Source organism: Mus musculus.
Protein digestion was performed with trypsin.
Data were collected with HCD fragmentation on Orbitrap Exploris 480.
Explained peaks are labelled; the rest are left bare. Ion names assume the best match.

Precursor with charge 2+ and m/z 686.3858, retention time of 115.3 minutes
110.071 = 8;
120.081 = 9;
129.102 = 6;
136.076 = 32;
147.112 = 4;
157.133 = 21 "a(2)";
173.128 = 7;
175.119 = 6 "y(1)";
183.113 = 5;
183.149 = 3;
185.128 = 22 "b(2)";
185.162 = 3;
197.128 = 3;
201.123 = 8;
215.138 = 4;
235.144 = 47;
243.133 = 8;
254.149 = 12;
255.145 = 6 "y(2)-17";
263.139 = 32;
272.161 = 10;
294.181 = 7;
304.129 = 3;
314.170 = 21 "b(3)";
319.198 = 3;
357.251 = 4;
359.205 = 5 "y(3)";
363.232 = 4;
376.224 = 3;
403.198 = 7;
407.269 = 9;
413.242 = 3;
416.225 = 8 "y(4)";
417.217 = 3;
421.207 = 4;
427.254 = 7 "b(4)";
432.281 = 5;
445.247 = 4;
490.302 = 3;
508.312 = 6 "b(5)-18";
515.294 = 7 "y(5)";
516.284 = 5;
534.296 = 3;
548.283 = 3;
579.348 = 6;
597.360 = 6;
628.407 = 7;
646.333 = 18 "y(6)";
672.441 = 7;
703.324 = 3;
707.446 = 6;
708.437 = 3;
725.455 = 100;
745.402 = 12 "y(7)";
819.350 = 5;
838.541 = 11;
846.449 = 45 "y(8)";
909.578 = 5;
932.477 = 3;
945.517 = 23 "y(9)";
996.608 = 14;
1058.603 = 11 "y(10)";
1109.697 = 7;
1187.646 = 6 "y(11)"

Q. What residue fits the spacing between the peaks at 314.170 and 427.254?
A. The difference is 113.084, which corresponds to leucine or isoleucine (L/I), residue mass 113.084.

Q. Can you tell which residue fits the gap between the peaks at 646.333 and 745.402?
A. The residue mass of valine (V) is 99.068, which matches the gap of 99.069.

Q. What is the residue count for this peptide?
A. Number of residues: 13.

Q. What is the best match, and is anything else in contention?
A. ALELVTVMVGSPR
Certainty: 0.99

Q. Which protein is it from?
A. Galactokinase (Galk1, Q9R0N0), residues 56 to 68.

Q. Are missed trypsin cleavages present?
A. There are none.

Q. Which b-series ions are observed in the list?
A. b2, b3 and b4.

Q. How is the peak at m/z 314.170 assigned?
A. m/z 314.170 is due to b(3), that is, the first 3 residues (ALE), charge 1+.